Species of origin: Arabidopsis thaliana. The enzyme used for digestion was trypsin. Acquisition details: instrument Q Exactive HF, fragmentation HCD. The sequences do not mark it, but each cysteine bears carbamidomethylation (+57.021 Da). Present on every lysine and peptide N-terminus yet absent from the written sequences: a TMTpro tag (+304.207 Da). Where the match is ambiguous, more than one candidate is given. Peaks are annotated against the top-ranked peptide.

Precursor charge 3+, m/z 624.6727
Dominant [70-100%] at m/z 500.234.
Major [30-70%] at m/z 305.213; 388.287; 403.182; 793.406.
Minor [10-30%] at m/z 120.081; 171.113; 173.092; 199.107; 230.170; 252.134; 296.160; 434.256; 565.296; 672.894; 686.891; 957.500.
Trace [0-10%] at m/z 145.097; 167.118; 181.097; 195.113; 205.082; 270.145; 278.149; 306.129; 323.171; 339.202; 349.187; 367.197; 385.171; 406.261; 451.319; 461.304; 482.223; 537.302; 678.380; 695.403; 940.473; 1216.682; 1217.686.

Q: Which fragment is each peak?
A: [(205.082, "y2"), (306.129, "y3"), (403.182, "y4"), (500.234, "y5"), (434.256, "b1"), (565.296, "b2"), (678.380, "b3"), (793.406, "b4"), (940.473, "b5"), (686.891, "b6++"), (385.171, "y4-H2O"), (482.223, "y5-H2O"), (406.261, "a1"), (537.302, "a2"), (145.097, "internal TA-CO"), (167.118, "internal PP-CO"), (171.113, "internal PT-CO"), (173.092, "internal TA"), (181.097, "internal PT-H2O"), (195.113, "internal PP"), (199.107, "internal PT"), (252.134, "internal PTA-H2O"), (270.145, "internal PTA"), (278.149, "internal PPT-H2O"), (296.160, "internal PPT"), (367.197, "internal PPTA"), (695.403, "internal DFK"), (120.081, "Imm-F"), (305.213, "tag ion")]

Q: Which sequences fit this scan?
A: EMIDFKPPTAN(+0.98), probability 0.99